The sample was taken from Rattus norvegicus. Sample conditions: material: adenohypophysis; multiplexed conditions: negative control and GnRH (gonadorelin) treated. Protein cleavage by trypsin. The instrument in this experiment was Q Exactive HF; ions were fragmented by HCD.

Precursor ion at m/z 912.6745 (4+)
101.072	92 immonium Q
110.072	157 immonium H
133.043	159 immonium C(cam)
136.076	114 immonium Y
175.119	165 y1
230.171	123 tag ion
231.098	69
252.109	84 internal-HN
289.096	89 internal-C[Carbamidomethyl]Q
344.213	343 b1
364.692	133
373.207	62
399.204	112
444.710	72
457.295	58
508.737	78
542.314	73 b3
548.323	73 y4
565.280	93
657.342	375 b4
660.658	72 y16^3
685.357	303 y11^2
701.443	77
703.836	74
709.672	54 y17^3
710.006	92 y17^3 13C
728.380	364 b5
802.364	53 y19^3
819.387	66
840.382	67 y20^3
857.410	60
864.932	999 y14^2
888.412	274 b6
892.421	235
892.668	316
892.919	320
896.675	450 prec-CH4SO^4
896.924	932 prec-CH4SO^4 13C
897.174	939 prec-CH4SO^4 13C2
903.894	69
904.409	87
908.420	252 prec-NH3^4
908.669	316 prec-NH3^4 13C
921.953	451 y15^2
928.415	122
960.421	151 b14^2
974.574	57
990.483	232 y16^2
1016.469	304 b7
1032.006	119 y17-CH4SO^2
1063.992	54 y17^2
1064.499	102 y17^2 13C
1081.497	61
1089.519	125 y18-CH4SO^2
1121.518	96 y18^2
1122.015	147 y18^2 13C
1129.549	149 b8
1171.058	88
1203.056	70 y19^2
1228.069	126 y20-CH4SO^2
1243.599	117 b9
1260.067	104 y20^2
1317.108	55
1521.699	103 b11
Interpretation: [TMT6plex]-NPTDAC[Carbamidomethyl]QLNYDM[Oxidation]HNPFDIC[Carbamidomethyl]AASYRPIYR
Confidence: very high, 99%
PTMs: a TMT 6/10/11-plex tag on the N-terminus, carbamidomethylation on C6, oxidation on M12 and carbamidomethylation on C19
Molecular formula: C155[13C]4H236N43[15N]O49S3
Calculated monoisotopic mass: 3646.6594 Da
Precursor error: +2.6 ppm
Matched intensity: 80%
Backbone bonds with an ion: 16 of 27
Source protein: Coatomer subunit alpha (Copa, G3V6T1)
Location: 1154-1181
Observed mass: 3646.669 Da
Order not fixed by the main ion series: P2-T3, P15-D17, I18-R24, P25-Y27